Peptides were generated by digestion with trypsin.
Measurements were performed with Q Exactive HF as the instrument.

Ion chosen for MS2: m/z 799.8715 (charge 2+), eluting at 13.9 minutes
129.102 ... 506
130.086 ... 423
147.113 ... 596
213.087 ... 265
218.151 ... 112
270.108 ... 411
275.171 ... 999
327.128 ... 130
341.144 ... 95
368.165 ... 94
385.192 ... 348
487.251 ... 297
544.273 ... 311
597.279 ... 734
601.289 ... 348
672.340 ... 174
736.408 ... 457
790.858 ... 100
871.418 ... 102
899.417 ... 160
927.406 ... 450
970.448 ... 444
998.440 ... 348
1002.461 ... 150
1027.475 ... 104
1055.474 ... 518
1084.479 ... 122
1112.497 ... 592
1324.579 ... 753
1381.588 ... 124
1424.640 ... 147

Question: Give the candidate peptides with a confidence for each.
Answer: GGGGRPDMAQAGGPDGAK (prob. 99%)

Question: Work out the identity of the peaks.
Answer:
147.113,y1
218.151,y2
275.171,y3
487.251,y5
544.273,y6
601.289,y7
672.340,y8
871.418,y10
1002.461,y11
385.192,b5
597.279,b7
927.406,b10
998.440,b11
1055.474,b12
1112.497,b13
1324.579,b15
1381.588,b16
129.102,y1-H2O
130.086,y1-NH3
368.165,b5-NH3
899.417,a10
970.448,a11
1027.475,a12
790.858,precursor-H2O²⁺
213.087,internal-PD
270.108,internal-GPD
327.128,internal-GGPD
341.144,internal-PDGA

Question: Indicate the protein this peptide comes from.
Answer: Alanine--tRNA ligase (alaS, A0A1I7N360, Hyphomicrobium facile), residues 915 to 932; number of other genes with the same peptide: 1.